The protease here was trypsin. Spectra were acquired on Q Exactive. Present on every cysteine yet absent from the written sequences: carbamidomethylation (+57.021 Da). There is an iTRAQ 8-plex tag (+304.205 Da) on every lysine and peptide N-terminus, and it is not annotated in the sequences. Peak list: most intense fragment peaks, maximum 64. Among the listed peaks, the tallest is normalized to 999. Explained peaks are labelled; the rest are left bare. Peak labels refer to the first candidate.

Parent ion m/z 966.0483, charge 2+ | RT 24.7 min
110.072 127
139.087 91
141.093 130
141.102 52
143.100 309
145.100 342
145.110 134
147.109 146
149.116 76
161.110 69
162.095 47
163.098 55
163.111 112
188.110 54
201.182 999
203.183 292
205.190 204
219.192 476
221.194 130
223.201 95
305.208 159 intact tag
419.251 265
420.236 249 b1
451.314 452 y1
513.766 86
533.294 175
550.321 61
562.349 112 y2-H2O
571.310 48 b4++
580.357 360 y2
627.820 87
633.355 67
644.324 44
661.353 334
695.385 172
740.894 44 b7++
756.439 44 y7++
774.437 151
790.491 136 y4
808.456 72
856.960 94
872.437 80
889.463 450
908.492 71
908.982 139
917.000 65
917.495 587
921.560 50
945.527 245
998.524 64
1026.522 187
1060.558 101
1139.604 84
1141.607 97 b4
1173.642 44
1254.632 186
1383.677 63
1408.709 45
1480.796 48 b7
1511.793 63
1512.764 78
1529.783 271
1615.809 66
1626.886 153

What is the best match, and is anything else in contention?
- DKCEPLEK | 95%

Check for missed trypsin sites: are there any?
1; cleavage was missed after K2.

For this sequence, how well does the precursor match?
The theoretical m/z is 966.0554, which gives an error of -7.3 ppm.